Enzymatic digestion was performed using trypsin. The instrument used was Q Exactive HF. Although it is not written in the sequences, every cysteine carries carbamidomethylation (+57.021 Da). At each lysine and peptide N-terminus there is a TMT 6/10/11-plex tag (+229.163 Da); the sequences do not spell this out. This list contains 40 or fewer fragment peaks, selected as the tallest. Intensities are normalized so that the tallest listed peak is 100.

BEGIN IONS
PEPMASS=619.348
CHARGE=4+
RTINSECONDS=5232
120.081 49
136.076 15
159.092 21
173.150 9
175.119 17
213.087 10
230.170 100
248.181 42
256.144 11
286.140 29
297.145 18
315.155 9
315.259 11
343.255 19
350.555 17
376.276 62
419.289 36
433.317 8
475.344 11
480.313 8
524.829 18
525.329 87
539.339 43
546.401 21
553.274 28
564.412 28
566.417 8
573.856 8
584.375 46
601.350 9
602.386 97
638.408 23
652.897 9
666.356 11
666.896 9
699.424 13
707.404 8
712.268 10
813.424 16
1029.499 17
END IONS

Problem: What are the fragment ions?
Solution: 175.119: y1+ | 553.274: y4+ | 666.356: y5+ | 813.424: y6+ | 1029.499: y8+ | 343.255: b1+ | 480.313: b2+ | 419.289: b3++ | 525.329: b5++ | 350.555: b5+++ | 573.856: b6++ | 666.896: b7++ | 315.259: a1+ | 707.404: int HKPD | 120.081: immonium F | 136.076: immonium Y | 159.092: immonium W | 230.170: whole tag

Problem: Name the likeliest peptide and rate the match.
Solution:
1. IHKPDPWLSEFLSQYR (prob. 0.99)